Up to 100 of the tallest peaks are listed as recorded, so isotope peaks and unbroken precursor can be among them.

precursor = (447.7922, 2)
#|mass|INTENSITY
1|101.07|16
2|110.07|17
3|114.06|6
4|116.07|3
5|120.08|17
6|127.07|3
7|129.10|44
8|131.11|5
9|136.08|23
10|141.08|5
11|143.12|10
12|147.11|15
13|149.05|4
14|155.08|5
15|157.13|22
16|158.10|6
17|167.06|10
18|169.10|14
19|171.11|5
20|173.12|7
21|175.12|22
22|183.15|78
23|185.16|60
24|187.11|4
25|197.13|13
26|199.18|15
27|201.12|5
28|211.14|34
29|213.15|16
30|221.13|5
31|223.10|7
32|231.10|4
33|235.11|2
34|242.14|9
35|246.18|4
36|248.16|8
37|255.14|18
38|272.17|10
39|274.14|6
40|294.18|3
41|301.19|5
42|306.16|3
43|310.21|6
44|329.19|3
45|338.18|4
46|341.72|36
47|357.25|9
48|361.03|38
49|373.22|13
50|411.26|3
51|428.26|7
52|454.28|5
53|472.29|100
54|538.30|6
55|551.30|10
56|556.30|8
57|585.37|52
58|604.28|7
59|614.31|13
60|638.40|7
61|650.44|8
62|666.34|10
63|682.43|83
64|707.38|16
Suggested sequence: VLPIVTPR, very likely, 95%
Elemental formula: C42H75N11O10 | Monoisotopic mass: 893.5698 Da | Matched intensity: 34% | Backbone bonds with an ion: 6 of 7 | Observed mass: 893.570 Da | Order not shown by the fragments: V1-L2
Fragment annotation:
175.12 y(1)
272.17 y(2)
373.22 y(3)
472.29 y(4)
585.37 y(5)
682.43 y(6)
341.72 y(6) 2+
310.21 b(3)
255.14 y(2)-NH3
454.28 y(4)-H2O
411.26 internal PIVT

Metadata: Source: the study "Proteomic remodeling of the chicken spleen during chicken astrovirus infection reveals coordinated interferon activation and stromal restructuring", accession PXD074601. The sample was obtained from Gallus gallus. Sample conditions: strain: specific-pathogen-free White Leghorn; material: spleen; time: 4 days post-infection. The proteins had been digested by trypsin. Analysis was carried out on Q Exactive.